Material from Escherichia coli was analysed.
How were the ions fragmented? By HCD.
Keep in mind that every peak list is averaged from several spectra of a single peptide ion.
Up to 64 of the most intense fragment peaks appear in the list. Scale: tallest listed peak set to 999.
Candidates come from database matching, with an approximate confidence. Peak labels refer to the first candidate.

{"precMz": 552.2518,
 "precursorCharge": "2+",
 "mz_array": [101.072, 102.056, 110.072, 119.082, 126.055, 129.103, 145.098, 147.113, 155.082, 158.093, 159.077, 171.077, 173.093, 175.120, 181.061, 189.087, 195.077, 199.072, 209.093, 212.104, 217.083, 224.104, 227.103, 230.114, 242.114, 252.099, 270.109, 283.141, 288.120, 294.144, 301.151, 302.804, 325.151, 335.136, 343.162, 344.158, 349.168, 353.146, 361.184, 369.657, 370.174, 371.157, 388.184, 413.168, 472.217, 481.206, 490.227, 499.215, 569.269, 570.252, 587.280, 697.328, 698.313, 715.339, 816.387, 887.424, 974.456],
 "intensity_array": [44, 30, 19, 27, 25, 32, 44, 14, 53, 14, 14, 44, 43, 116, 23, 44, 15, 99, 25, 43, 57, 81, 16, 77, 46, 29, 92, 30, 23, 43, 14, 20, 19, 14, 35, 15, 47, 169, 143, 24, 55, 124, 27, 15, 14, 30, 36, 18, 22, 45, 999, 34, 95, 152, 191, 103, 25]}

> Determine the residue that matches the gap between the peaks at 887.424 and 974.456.
It works out to 87.032, which fits serine (S) (residue mass 87.032).

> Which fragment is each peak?
175.120 = y1 +R; 361.184 = y3 +GE; 490.227 = y4 +E; 587.280 = y5 +P; 294.144 = y5^2+; 715.339 = y6 +Q; 816.387 = y7 +T; 887.424 = y8 +A; 974.456 = y9 +S; 217.083 = b2 +ES; 288.120 = b3 +A; 158.093 = y1-NH3; 344.158 = y3-NH3; 472.217 = y4-H2O; 569.269 = y5-H2O; 570.252 = y5-NH3; 697.328 = y6-H2O; 698.313 = y6-NH3; 349.168 = y6-H2O^2+; 199.072 = b2-H2O; 270.109 = b3-H2O; 371.157 = b4-H2O; 499.215 = b5-H2O; 102.056 = a1; 189.087 = a2; 145.098 = internal AT-CO; 155.082 = internal AT-H2O; 159.077 = internal SA; 173.093 = internal AT; 209.093 = internal PE-H2O; 212.104 = internal TQ-H2O; 227.103 = internal PE; 230.114 = internal TQ; 283.141 = internal ATQ-H2O; 301.151 = internal ATQ; 388.184 = internal SATQ; 413.168 = internal PEGE; 101.072 = Q immonium

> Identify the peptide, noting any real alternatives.
ESATQPEGER 99%

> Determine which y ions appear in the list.
y1, y3, y4, y5, y6, y7, y8 and y9.

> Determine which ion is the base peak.
The ion y5 gives the peak at m/z 587.280; it corresponds to the last 5 residues (PEGER), charge 1+.

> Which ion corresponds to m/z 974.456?
m/z 974.456 corresponds to y9, i.e. the last 9 residues (SATQPEGER), charge 1+.

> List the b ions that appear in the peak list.
b2 and b3.